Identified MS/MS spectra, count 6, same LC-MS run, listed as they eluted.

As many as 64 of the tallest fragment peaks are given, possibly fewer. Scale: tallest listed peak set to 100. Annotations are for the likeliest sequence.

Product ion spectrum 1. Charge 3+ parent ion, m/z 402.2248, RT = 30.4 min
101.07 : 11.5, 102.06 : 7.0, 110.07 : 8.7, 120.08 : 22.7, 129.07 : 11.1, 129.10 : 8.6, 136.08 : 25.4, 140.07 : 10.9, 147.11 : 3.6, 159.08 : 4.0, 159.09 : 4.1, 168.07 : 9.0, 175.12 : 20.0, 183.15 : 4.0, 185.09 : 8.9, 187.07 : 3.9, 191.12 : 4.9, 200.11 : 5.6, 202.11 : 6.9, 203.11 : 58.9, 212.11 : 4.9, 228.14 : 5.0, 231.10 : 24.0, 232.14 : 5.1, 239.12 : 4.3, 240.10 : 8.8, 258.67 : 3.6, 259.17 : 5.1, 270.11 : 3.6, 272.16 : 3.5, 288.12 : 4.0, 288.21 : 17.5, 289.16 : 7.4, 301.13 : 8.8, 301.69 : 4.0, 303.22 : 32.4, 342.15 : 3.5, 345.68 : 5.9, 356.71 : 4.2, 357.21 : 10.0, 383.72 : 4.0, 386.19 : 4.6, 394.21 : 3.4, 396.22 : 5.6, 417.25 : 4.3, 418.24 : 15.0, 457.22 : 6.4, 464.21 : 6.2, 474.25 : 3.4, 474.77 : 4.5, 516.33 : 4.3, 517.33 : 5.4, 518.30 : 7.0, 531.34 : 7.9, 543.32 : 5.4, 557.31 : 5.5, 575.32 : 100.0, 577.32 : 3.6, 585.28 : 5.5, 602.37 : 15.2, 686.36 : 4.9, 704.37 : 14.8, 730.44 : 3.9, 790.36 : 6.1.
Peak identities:
* 175.12 = y1+ +R
* 303.22 = y2+ +K
* 418.24 = y3+ +D
* 531.34 = y4+ +I
* 602.37 = y5+ +A
* 301.69 = y5++
* 730.44 = y6+ +Q
* 474.77 = y8++ +FA
* 356.71 = y6-H2O++
* 357.21 = y6-NH3++
* 239.12 = b2-H2O+
* 240.10 = b2-NH3+
* 386.19 = b3-H2O+
* 457.22 = b4-H2O+
* 585.28 = b5-H2O+
* 101.07 = a1+
* 396.22 = precursor-H2O+++
* 120.08 = immonium F
Match: QQFAQAIDKR
Assignment confidence: confident, 99%

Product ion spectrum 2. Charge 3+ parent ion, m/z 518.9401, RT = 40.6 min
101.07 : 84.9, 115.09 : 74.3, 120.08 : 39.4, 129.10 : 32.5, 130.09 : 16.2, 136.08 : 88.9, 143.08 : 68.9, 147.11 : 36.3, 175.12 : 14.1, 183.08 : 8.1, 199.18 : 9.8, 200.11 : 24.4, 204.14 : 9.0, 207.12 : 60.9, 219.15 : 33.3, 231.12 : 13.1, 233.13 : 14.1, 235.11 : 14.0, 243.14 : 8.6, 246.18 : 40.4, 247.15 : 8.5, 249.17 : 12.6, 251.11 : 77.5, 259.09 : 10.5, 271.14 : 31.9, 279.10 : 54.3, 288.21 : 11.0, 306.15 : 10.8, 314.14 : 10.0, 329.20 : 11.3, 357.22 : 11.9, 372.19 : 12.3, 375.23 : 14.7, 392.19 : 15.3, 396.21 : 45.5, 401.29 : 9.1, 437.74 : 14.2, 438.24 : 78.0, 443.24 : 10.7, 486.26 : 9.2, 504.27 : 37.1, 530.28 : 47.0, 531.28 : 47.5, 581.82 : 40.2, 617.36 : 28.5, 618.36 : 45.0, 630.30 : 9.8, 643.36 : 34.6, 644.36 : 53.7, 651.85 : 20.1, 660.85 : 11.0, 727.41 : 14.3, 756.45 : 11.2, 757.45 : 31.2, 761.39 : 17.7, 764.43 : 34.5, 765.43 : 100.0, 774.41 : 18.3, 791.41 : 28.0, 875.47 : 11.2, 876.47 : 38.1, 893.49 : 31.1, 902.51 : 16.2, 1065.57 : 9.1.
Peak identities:
* 175.12 = y1+ +R
* 288.21 = y2+ +L
* 401.29 = y3+ +I
* 774.41 = y6+ +EED
* 902.51 = y7+ +K
* 1065.57 = y8+ +Y
* 581.82 = y9++ +P
* 660.85 = y11++ +GT
* 235.11 = b2+ +AY
* 443.24 = y7-NH3++
* 651.85 = y11-H2O++
* 207.12 = a2+
* 136.08 = immonium Y
Match: AYGTPYKEEDILR
Assignment confidence: confident, 99%
Likely also present: AAQFIEEVK [z=2] - b2+ 143.08, y1+ 147.11, y2+ 246.18, b3+ 271.14, y3+ 375.23, y4+ 504.27, y5+ 617.36, y6+ 764.43

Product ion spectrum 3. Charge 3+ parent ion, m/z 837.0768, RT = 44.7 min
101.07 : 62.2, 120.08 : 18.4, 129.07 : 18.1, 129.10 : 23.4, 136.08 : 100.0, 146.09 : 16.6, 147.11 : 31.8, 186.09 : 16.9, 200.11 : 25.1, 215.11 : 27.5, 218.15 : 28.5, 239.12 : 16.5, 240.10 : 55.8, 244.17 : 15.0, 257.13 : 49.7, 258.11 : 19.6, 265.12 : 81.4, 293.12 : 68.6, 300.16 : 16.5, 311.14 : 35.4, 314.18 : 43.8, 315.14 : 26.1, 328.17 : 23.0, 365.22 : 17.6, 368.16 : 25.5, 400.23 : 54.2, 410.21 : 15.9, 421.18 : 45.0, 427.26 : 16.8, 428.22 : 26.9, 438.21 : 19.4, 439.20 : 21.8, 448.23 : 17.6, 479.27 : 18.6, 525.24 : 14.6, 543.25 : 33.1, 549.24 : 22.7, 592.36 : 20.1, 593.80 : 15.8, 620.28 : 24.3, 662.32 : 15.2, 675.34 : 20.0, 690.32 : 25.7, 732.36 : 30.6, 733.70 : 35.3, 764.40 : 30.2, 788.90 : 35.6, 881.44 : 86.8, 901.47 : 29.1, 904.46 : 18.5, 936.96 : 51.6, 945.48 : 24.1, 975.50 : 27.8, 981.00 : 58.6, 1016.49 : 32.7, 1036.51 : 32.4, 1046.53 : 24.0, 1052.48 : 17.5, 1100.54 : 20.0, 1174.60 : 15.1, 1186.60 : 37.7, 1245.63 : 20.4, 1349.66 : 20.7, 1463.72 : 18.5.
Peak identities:
* 147.11 = y1+ +K
* 218.15 = y2+ +A
* 365.22 = y3+ +F
* 479.27 = y4+ +N
* 764.40 = y7+ +GDI
* 901.47 = y8+ +H
* 1016.49 = y9+ +D
* 1186.60 = y11+ +GI
* 593.80 = y11++
* 1349.66 = y12+ +Y
* 675.34 = y12++
* 1463.72 = y13+ +N
* 732.36 = y13++
* 788.90 = y14++ +L
* 881.44 = y16++ +GQ
* 945.48 = y17++ +Q
* 981.00 = y18++ +A
* 293.12 = b2+ +YE
* 421.18 = b3+ +Q
* 549.24 = b4+ +Q
* 620.28 = b5+ +A
* 129.10 = y1-H2O+
* 936.96 = y17-NH3++
* 1036.51 = y19-NH3++
* 1100.54 = y20-NH3++
* 265.12 = a2+
* 186.09 = internal QG
* 200.11 = internal QA
* 240.10 = internal EQ-H2O
* 257.13 = internal QQ
* 258.11 = internal EQ
* 328.17 = internal QQA
* 101.07 = immonium Q
* 120.08 = immonium F
* 136.08 = immonium Y
Match: YEQQAQGQLNYGIDHGDINFAK
Assignment confidence: confident, 99%

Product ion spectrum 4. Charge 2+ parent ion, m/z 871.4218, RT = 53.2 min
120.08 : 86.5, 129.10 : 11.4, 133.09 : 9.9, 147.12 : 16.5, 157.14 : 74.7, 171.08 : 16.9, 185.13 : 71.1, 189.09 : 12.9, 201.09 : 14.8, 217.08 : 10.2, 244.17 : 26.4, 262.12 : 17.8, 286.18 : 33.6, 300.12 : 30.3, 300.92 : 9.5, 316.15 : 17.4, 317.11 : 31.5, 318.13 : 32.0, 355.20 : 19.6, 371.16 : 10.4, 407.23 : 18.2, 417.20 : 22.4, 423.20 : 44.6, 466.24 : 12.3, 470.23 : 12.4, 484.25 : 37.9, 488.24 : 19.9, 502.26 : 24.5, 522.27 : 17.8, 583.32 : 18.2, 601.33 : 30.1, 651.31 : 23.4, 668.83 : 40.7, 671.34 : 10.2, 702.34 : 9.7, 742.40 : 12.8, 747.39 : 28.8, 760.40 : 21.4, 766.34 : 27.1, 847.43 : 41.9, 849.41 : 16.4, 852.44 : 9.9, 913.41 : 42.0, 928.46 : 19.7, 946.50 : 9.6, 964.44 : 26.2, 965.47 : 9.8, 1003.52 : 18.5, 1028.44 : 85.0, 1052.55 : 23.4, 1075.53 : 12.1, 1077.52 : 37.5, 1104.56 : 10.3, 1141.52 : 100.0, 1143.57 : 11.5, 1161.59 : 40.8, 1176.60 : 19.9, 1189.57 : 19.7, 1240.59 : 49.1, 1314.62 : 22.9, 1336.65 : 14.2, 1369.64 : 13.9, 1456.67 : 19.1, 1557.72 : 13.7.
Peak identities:
* 147.12 = y1+ +K
* 423.20 = y3+ +M[Oxidation]E
* 522.27 = y4+ +V
* 651.31 = y5+ +E
* 766.34 = y6+ +D
* 913.41 = y7+ +F
* 1028.44 = y8+ +D
* 1141.52 = y9+ +L
* 1240.59 = y10+ +V
* 1369.64 = y11+ +E
* 1456.67 = y12+ +S
* 1557.72 = y13+ +T
* 185.13 = b2+ +AI
* 286.18 = b3+ +T
* 502.26 = b5+ +SE
* 601.33 = b6+ +V
* 129.10 = y1-H2O+
* 702.34 = y6-CH4SO+
* 849.41 = y7-CH4SO+
* 964.44 = y8-CH4SO+
* 1077.52 = y9-CH4SO+
* 1176.60 = y10-CH4SO+
* 355.20 = b4-H2O+
* 484.25 = b5-H2O+
* 583.32 = b6-H2O+
* 157.14 = a2+
* 171.08 = internal TS-H2O
* 189.09 = internal TS
* 217.08 = internal SE
* 300.12 = internal TSE-H2O
* 316.15 = internal SEV
* 318.13 = internal TSE
* 417.20 = internal TSEV
* 120.08 = immonium F
Match: AITSEVLDFDEVM[Oxidation]EK
Assignment confidence: fairly confident, 90%
Likely also present: RNAELSAEGFNFIGTGVSGGEEGALK [z=3] - y8+ 760.40, y9+ 847.43, b9+ 928.46, y10+ 946.50, y11+ 1003.52, b10+ 1075.53, y12+ 1104.56, y13+ 1161.59, b11+ 1189.57, b12+ 1336.65

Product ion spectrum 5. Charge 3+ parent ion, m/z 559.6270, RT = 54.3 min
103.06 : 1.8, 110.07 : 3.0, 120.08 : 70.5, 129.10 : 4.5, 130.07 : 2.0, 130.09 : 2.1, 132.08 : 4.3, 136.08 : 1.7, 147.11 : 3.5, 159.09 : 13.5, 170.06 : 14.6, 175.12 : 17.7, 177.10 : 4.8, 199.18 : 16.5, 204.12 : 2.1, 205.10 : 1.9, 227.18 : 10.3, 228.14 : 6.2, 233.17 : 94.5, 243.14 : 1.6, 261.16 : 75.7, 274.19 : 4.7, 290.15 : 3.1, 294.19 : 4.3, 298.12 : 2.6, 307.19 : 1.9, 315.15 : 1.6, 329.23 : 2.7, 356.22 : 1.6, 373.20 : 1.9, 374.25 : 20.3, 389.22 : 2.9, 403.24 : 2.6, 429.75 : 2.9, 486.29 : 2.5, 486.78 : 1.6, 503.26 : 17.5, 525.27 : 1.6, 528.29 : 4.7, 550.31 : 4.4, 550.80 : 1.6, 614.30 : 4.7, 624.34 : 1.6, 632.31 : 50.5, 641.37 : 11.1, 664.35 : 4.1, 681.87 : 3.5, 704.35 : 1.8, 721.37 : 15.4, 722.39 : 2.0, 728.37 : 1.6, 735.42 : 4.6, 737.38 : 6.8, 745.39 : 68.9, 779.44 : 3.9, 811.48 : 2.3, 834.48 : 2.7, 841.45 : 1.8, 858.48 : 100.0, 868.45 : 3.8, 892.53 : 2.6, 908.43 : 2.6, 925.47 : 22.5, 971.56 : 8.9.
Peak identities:
* 147.11 = y1+ +K
* 294.19 = y2+ +F
* 735.42 = y6+
* 834.48 = y7+ +V
* 550.80 = y9++ +EH
* 681.87 = y11++ +YV
* 315.15 = b2+ +WQ
* 129.10 = y1-H2O+
* 130.09 = y1-NH3+
* 737.38 = y12-NH3++
* 298.12 = b2-NH3+
* 110.07 = immonium H
* 120.08 = immonium F
* 136.08 = immonium Y
* 159.09 = immonium W
Match: WQYVEHVAQEIFK
Assignment confidence: confident, 99%
Likely also present: GDKVQLIGFGNFEVR [z=3] - y1+ 175.12, y2+ 274.19, y3+ 403.24, b5+ 528.29, y4+ 550.31, b6+ 641.37, y5+ 664.35, y6+ 721.37, b8+ 811.48, y7+ 868.45, y8+ 925.47

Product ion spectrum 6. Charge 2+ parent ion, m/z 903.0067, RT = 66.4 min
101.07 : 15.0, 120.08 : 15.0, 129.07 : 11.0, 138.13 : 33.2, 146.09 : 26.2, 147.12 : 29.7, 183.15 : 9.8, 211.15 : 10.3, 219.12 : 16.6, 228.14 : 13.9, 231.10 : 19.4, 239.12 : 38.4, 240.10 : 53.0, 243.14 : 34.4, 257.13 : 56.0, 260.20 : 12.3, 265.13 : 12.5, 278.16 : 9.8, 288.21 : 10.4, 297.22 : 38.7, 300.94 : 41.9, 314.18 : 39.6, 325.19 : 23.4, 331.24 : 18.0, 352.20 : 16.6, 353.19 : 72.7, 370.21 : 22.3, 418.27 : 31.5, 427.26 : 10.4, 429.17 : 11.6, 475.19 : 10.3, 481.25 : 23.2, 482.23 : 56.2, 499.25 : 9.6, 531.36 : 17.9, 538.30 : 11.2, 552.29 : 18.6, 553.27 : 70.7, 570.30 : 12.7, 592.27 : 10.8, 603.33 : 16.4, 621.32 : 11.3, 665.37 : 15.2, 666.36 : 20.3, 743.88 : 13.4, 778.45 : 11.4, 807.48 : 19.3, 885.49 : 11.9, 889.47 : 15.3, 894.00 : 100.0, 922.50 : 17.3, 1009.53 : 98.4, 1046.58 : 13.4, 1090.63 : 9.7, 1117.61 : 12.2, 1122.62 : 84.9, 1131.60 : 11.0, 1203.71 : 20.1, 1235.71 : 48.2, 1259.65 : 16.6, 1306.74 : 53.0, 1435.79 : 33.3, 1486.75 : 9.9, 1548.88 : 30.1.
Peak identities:
* 147.12 = y1+ +K
* 260.20 = y2+ +I
* 331.24 = y3+ +A
* 418.27 = y4+ +S
* 531.36 = y5+ +L
* 807.48 = y7+ +FE
* 922.50 = y8+ +D
* 1009.53 = y9+ +S
* 1122.62 = y10+ +L
* 1235.71 = y11+ +L
* 1306.74 = y12+ +A
* 1435.79 = y13+ +E
* 1548.88 = y14+ +L
* 257.13 = b2+ +QQ
* 370.21 = b3+ +L
* 499.25 = b4+ +E
* 570.30 = b5+ +A
* 239.12 = b2-H2O+
* 240.10 = b2-NH3+
* 352.20 = b3-H2O+
* 353.19 = b3-NH3+
* 481.25 = b4-H2O+
* 482.23 = b4-NH3+
* 552.29 = b5-H2O+
* 553.27 = b5-NH3+
* 665.37 = b6-H2O+
* 666.36 = b6-NH3+
* 778.45 = b7-H2O+
* 101.07 = a1+
* 894.00 = precursor-H2O++
* 243.14 = internal LE
* 314.18 = internal LEA
* 427.26 = internal LEAL
* 120.08 = immonium F
Match: QQLEALLSDFELSAIK
Assignment confidence: fairly confident, 90%

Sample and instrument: Experimental condition: material: bacterial cells; medium: meat simulation medium; time: exponential growth phase. Digestion was done with trypsin. Fragmentation: HCD; instrument: Q Exactive HF-X.